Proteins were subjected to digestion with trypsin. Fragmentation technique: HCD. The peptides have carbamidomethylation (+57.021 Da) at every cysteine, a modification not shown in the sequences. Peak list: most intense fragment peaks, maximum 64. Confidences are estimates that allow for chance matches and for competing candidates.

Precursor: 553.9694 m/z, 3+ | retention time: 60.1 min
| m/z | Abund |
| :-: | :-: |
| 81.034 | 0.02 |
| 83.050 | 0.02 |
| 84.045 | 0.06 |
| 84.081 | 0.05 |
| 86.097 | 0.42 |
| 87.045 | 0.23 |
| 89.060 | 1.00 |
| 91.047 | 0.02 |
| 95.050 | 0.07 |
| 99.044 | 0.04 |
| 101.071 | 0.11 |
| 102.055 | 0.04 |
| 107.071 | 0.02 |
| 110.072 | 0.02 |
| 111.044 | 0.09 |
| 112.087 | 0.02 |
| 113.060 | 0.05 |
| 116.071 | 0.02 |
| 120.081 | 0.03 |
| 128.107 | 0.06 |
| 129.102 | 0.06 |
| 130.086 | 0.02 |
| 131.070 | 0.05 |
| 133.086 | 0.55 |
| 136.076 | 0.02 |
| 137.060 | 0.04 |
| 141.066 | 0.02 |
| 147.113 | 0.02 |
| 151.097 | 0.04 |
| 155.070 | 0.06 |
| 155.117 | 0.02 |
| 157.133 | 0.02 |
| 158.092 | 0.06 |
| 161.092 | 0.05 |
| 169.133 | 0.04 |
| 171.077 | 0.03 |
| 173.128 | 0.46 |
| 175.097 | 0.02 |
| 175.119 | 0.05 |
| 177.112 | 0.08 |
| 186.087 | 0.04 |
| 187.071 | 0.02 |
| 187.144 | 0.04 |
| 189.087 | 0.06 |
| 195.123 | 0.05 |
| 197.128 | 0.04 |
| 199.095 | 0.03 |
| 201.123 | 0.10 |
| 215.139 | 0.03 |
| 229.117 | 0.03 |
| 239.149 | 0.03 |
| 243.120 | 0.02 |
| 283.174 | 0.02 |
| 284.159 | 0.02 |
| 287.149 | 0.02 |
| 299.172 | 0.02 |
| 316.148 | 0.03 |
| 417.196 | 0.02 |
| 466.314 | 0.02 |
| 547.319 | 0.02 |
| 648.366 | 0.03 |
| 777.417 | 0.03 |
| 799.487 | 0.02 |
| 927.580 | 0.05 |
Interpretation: NAITIGEALETSALTR 90%
Formula: C70H122N20O26
Monoisotopic mass: 1658.8839 Da
Error: +1.5 ppm
Bond coverage: 6 of 15
Fragment matches:
* 84.045 = Imm-E-H2O
* 86.097 = Imm-L/I
* 102.055 = Imm-E
* 112.087 = Imm-R-NH3
* 158.092 = a2
* 175.119 = y1
* 186.087 = b2
* 299.172 = b3
* 547.319 = y5
* 648.366 = y6
* 777.417 = y7